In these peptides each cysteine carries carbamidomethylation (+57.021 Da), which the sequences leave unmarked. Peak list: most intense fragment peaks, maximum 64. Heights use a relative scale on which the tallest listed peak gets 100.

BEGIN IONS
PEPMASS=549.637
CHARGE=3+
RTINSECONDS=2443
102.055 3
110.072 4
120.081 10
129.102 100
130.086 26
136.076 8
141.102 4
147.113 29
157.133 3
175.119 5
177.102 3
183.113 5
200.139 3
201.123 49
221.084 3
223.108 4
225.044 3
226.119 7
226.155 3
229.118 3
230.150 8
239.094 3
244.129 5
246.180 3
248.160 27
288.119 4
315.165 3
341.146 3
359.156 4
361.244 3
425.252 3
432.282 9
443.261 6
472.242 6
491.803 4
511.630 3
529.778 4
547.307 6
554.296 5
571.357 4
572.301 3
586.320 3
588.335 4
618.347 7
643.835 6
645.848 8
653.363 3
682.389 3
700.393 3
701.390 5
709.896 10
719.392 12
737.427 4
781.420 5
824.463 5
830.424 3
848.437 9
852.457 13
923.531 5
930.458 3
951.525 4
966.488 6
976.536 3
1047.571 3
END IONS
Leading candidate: DLKDKAKETADAITK, very high
Modified residues: none
Formula: C70H123N19O26
Protein match: Receptor expression-enhancing protein 5 (REEP5, Q00765)
Residues: 158-172
Identified fragments:
E immonium	102.055
y1-H2O	129.102
y1-NH3	130.086
y1	147.113
int KA	200.139
a2	201.123
b2	229.118
y2-H2O	230.150
int KD	244.129
y2	248.160
int TAD	288.119
int DKA	315.165
int TADA	359.156
y3	361.244
y4	432.282
int KDKA	443.261
b4	472.242
y5	547.307
y11^2	588.335
y6	618.347
b12^2	643.835
y12^2	645.848
b6-H2O	653.363
y7-H2O	701.390
y13^2	709.896
y7	719.392
y8-H2O	830.424
y8	848.437
y9	976.536
y10	1047.571

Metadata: The sample under study is from Homo sapiens. Conditions of this sample: material: primary fibroblasts; treatment: untreated control; extract: cytoplasmic fraction; method: LC-MS/MS data-dependent, Q Exactive, label-free. The proteins had been digested by trypsin. Ions fragmented via HCD.